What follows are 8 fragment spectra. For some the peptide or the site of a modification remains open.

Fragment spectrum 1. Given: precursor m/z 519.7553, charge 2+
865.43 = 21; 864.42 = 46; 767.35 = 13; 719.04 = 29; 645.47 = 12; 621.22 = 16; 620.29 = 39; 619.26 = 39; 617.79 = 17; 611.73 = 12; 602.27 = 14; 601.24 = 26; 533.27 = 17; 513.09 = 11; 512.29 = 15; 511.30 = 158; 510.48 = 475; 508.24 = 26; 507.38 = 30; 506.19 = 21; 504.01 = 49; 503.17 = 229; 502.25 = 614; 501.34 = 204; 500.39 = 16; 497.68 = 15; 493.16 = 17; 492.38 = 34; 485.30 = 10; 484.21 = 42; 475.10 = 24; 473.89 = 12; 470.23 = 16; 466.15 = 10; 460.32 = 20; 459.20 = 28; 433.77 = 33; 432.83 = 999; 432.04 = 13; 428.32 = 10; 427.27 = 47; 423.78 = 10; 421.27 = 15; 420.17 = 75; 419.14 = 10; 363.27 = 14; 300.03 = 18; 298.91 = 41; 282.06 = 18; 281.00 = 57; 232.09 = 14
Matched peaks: y4+ at 420.17, y8++ at 432.83, b5+ at 506.19, b6+ +L at 619.26, b6-H2O+ at 601.24, prec-H2O++ at 510.48, y4+ isotope at 421.27
Matches:
#1 SSPFSLGMGR (prob. 99%)

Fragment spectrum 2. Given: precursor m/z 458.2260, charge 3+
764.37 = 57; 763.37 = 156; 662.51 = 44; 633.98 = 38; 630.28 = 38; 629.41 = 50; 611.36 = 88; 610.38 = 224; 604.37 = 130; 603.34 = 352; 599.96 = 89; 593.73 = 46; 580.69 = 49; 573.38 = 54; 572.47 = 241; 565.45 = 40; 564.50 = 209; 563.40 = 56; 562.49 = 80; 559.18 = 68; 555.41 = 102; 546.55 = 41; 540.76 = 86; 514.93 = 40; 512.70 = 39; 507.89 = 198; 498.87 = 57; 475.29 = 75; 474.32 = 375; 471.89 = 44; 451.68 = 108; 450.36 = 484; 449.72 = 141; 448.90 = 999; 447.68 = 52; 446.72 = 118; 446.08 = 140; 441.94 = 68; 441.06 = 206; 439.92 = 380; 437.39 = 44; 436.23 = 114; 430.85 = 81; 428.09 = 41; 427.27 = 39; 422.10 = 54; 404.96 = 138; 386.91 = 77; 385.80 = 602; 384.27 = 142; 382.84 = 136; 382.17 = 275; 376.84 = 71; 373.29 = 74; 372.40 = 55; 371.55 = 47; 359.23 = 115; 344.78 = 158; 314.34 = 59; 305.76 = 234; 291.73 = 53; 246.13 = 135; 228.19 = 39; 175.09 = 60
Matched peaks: y1+ +R at 175.09, y2+ +A at 246.13, y3+ +I at 359.23, y4+ +D at 474.32, y5+ +E at 603.34, y6+ +C(cam) at 763.37, y6++ at 382.17, y7++ +E at 446.72, b4+ at 384.27, b6+ +PE at 610.38, b6++ at 305.76, b7++ +C(cam) at 385.80, b8++ +E at 450.36, b9++ +D at 507.89, b10++ +I at 564.50, y2-H2O+ at 228.19, b10-H2O++ at 555.41, b11++ or y11-H2O++ at 599.96, y4+ isotope at 475.29, y5+ isotope at 604.37, b6+ isotope at 611.36, y6+ isotope at 764.37
Matches:
#1 RLGGPEC(cam)EDIAR (prob. 99%)

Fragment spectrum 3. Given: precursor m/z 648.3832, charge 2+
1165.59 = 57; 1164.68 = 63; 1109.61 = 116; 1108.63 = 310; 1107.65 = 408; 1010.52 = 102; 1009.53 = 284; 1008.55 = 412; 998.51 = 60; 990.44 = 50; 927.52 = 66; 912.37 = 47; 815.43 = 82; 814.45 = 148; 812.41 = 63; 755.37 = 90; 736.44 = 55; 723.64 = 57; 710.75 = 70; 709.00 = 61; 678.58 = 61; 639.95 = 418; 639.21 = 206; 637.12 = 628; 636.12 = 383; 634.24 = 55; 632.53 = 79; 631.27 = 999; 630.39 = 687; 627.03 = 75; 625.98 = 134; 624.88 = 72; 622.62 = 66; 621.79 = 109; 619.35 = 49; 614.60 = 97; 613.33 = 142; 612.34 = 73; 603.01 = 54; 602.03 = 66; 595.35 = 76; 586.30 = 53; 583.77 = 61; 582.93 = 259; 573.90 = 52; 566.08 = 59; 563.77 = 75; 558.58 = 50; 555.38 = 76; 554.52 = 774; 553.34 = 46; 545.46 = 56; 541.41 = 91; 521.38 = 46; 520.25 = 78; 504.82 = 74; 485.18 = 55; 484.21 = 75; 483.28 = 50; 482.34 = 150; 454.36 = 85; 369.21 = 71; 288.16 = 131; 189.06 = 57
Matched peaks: y2+ +GL at 189.06, y3+ +V at 288.16, y5+ +PV at 484.21, y6+ +G at 541.41, y9+ +GDT at 814.45, y10+ +L at 927.52, y11+ +A at 998.51, b5+ at 482.34, b8+ +GDT at 755.37, b9+ +G at 812.41, b11+ +PV at 1008.55, b12+ +V at 1107.65, a5+ at 454.36, prec-H2O++ at 639.21, b5+ isotope at 483.28, y9+ isotope at 815.43, b11+ isotope at 1009.53, b12+ isotope at 1108.63
Matches:
#1 LLAALGDTGPVVGL (prob. 99%)

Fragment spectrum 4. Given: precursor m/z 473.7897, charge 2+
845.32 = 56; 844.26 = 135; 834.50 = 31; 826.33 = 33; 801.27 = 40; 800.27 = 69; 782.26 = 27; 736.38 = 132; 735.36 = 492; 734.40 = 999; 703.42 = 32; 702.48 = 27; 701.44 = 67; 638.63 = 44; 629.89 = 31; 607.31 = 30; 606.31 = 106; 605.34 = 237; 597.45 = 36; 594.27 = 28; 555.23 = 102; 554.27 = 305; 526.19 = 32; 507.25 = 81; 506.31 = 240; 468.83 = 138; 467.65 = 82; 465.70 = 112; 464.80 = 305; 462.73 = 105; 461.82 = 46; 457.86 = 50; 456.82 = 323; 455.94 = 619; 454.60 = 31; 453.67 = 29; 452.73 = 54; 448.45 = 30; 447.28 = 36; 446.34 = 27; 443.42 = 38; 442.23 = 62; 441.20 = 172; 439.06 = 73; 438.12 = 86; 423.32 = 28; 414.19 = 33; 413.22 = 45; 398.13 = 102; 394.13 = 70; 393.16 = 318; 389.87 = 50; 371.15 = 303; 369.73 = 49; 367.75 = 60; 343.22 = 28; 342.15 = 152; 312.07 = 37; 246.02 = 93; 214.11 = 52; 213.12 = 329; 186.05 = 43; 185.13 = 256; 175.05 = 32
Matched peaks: y1+ +R at 175.05, y2+ +A at 246.02, y3+ +F at 393.16, y4+ +L at 506.31, y5+ +V at 605.34, y6+ +E at 734.40, b2+ +LV at 213.12, b3+ +E at 342.15, b4+ +V at 441.20, b5+ +L at 554.27, b6+ +F at 701.44, a2+ at 185.13, a4+ at 413.22, prec-H2O++ at 464.80, y3+ isotope at 394.13, b4+ isotope at 442.23, y4+ isotope at 507.25, b5+ isotope at 555.23, y5+ isotope at 606.31, b6+ isotope at 702.48, y6+ isotope at 735.36
Matches:
#1 LVEVLFAR (prob. 99%)

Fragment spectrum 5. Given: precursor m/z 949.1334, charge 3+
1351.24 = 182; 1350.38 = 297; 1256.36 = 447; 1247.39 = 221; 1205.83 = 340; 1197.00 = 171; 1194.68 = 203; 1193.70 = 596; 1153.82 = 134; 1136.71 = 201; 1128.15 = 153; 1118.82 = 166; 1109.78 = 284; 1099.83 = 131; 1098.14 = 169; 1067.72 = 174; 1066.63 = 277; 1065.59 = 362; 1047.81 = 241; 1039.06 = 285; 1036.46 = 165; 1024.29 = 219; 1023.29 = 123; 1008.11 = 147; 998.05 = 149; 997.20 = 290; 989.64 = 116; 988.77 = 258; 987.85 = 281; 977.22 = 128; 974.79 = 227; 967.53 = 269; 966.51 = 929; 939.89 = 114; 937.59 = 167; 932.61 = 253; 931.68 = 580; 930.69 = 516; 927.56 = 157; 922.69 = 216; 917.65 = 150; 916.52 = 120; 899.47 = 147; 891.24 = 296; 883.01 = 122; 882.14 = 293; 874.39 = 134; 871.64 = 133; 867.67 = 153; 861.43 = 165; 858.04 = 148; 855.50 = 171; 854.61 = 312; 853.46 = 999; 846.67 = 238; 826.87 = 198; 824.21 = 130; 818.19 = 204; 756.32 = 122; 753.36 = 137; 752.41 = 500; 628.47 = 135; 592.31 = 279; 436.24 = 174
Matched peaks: y4+ at 436.24, y6+ +GV at 592.31, y7+ +C(cam) at 752.41, y8+ +T at 853.46, y9+ +L at 966.51, y10+ +V at 1065.59, y11+ +A at 1136.71, y12+ +G at 1193.70, y22++ at 1109.78, b6+ at 628.47, b16++ at 826.87, b18++ +GA at 891.24, b20++ +VL at 997.20, b21++ +T at 1047.81, b24++ +C(cam)GV at 1205.83, b25++ +T at 1256.36, b27++ +GM at 1350.38, b18-H2O++ at 882.14, b19-H2O++ at 931.68, y7+ isotope at 753.36, y8+ isotope at 854.61, y9+ isotope at 967.53, y10+ isotope at 1066.63, y12+ isotope at 1194.68
Matches:
#1 DKIEAAFGSSFNTNGLGAVLTC(cam)GVTGMK (prob. 90%)

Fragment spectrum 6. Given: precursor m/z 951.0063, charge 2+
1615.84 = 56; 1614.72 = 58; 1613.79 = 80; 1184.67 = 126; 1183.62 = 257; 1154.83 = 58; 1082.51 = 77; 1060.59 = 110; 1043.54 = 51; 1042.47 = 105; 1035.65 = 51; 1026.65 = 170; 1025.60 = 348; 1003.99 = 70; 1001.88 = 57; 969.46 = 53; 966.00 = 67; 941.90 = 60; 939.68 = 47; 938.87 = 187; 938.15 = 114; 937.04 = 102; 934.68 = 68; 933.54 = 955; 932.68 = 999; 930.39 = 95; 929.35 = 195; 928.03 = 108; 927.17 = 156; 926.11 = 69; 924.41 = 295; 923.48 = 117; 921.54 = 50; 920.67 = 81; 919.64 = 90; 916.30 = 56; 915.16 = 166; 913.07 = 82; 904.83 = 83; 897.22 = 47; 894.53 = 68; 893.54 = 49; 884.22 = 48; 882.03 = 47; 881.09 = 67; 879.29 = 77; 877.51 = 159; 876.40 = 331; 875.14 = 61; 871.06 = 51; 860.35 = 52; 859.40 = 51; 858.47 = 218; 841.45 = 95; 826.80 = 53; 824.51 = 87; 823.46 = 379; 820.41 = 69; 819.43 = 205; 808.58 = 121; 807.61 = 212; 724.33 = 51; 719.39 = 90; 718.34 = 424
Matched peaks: y6+ at 718.34, y7+ +T at 819.43, y8+ +G at 876.40, y10+ +LA at 1060.59, b8+ at 841.45, b10+ +LA at 1025.60, b11+ +G at 1082.51, b12+ +T at 1183.62, y8-H2O+ at 858.47, y9-H2O+ at 929.35, y10-H2O+ at 1042.47, b7-H2O+ at 724.33, b8-H2O+ at 823.46, y6+ isotope at 719.39, y7+ isotope at 820.41, b8-H2O+ isotope at 824.51, y8+ isotope at 877.51, b10+ isotope at 1026.65, b12+ isotope at 1184.67
Matches:
#1 (ac)-VSLGLETVLAGTPSNIC(cam)K (prob. 60%)

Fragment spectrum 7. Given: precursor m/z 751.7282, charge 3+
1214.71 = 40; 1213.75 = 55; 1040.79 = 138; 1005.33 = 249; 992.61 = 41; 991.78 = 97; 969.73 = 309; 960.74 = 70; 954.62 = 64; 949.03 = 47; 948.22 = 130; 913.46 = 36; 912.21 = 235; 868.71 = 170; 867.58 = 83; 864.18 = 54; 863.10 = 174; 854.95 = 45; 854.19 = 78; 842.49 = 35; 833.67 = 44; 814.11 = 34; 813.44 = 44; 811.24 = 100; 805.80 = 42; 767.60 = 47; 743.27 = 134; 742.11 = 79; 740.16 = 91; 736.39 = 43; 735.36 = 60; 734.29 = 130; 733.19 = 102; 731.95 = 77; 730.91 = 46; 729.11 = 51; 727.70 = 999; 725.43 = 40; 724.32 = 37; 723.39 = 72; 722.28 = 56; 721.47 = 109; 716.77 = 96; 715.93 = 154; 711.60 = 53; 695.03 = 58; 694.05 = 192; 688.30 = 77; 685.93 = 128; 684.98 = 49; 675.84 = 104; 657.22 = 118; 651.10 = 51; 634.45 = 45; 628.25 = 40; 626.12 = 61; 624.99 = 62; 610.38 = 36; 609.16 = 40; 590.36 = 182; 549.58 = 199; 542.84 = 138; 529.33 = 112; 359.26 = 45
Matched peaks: y3+ +SPR at 359.26, y5+ +GL at 529.33, y6+ +V at 628.25, y9+ +PAA at 867.58, y10+ +S at 954.62, y15++ at 685.93, y16++ +A at 721.47, b14++ at 542.84, b17++ +SQS at 694.05, b20++ +PAA at 813.44, b21++ +V at 863.10, b23++ +GL at 948.22, b24++ +S at 991.78
Matches:
#1 RGAAAAAAATASGGSQSPAAVGLSPR (prob. 99%)

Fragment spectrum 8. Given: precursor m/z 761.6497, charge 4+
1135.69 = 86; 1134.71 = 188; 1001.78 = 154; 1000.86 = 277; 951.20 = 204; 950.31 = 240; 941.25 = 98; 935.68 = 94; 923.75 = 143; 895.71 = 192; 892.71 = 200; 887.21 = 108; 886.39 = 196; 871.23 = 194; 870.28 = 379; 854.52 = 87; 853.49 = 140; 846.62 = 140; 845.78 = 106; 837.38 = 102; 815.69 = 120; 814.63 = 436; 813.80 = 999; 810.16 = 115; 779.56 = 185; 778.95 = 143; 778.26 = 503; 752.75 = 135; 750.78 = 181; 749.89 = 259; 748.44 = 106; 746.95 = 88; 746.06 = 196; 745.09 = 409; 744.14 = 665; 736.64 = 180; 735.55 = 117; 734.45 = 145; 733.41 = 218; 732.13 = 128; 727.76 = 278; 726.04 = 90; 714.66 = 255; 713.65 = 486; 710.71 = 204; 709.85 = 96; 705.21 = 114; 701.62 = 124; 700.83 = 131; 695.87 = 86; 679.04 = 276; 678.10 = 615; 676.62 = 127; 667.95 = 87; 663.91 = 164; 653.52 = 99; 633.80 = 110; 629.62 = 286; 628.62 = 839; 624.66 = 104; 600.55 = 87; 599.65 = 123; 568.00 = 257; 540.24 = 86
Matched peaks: y11++ at 628.62, y12++ +V at 678.10, y13++ +A at 713.65, y14++ +E at 778.26, y15++ +A at 813.80, y16++ +L at 870.28, y17++ +C(cam) at 950.31, b11++ at 653.52, b14++ +LAE at 810.16, b15++ +A at 845.78, b17++ +VG at 923.75
Matches:
#1 LKQPSFETLTC(cam)LAEAVGPQFVMAQLHK (prob. 90%)

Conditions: Sample: Chlamydomonas reinhardtii. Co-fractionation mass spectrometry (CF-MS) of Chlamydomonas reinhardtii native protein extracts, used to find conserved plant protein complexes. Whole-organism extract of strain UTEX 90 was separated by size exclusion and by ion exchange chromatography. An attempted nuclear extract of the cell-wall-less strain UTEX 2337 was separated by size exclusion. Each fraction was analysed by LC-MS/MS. Enzyme used for proteolysis: trypsin. MS2 resolution: low (0.5 m/z tolerance).